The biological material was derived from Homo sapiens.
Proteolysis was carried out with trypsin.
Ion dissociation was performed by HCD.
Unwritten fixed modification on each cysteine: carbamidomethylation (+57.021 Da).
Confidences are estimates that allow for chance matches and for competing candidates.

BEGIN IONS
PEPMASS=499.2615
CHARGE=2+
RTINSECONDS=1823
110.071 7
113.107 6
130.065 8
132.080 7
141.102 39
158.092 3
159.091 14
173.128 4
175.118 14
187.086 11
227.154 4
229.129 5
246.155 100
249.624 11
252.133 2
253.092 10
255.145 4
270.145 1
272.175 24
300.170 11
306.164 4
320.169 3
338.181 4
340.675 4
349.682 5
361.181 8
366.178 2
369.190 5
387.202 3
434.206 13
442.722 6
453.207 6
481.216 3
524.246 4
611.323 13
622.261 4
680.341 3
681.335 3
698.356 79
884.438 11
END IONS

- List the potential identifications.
  IWSLHDAR
Chance of being right: 0.99

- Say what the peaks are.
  [(110.071, "imm H"), (158.092, "y1-NH3"), (159.091, "imm W"), (175.118, "y1"), (229.129, "y2-NH3"), (246.155, "y2"), (249.624, "y4^2"), (253.092, "internal HD"), (272.175, "a2"), (300.170, "b2"), (306.164, "y5^2"), (320.169, "internal SLH-H2O"), (338.181, "internal SLH"), (340.675, "y6-H2O^2"), (349.682, "y6^2"), (361.181, "y3"), (366.178, "internal LHD"), (369.190, "b3-H2O"), (387.202, "b3"), (434.206, "y7-NH3^2"), (442.722, "y7^2"), (453.207, "internal SLHD"), (481.216, "y4-NH3"), (611.323, "y5"), (680.341, "y6-H2O"), (681.335, "y6-NH3"), (698.356, "y6"), (884.438, "y7")]

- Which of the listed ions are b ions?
  b2 and b3.